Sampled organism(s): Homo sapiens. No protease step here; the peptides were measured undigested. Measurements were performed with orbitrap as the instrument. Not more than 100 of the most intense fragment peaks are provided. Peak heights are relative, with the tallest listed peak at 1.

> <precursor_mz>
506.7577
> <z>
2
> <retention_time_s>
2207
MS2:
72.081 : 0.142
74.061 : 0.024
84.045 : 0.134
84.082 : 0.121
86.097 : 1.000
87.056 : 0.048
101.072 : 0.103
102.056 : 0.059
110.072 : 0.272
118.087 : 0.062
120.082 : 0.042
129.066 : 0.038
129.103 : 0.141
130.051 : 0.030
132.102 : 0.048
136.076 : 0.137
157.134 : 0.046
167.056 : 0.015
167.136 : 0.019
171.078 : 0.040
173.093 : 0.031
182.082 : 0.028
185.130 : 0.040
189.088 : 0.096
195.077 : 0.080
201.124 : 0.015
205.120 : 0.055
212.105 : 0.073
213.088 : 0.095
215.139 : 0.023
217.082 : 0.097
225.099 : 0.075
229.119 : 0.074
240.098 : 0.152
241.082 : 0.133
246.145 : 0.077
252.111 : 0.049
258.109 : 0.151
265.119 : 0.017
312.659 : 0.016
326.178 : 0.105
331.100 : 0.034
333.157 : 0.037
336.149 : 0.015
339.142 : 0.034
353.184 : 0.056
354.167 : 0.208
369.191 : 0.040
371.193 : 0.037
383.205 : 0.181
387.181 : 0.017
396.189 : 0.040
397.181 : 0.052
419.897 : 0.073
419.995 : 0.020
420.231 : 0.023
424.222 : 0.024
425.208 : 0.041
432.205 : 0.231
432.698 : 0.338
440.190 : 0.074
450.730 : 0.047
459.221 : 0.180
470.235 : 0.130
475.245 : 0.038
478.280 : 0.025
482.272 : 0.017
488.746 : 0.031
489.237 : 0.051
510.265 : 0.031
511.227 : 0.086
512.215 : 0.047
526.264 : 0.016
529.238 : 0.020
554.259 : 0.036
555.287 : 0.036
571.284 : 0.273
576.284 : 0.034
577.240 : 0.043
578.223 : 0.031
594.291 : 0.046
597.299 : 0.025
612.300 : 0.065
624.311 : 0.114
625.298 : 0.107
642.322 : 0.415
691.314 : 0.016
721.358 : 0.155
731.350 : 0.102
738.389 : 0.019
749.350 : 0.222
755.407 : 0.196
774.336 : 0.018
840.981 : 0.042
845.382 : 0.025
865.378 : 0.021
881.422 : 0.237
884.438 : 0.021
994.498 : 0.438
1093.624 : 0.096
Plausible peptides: {"QEIATSHNI": "99%"}
Theoretical neutral mass: 1011.4985 Da | Error: +2.3 ppm | Explained intensity: 60% | Backbone bonds with an ion: 7 of 8 | Source protein: Outer kinetochore KNL1 complex subunit KNL1 (KNL1, Q8NG31) | Residues: 690-698 | Measured neutral mass: 1011.501 Da
Peak annotations:
74.061: Imm-T
84.045: Imm-E-H2O
86.097: Imm-L/I
87.056: Imm-N
101.072: a(1)
102.056: Imm-E
110.072: Imm-H
132.102: y(1)
157.134: internal-IA-CO
171.078: internal-TS-H2O
173.093: internal-AT
185.130: internal-IA
189.088: internal-TS
225.099: internal-SH
229.119: y(2)-NH3
240.098: b(2)-H2O
241.082: b(2)-NH3
246.145: y(2)
252.111: internal-HN
258.109: b(2)
312.659: y(6)-H2O++
339.142: internal-SHN
353.184: b(3)-H2O
354.167: b(3)-NH3
371.193: b(3)
383.205: y(3)
397.181: internal-ATSH
424.222: b(4)-H2O
425.208: b(4)-NH3
432.205: b(8)-H2O++
432.698: b(8)-NH3++
440.190: internal-TSHN
470.235: y(4)
554.259: y(5)-NH3
571.284: y(5)
612.300: b(6)-H2O
624.311: y(6)-H2O
625.298: y(6)-NH3
642.322: y(6)
755.407: y(7)
881.422: b(8)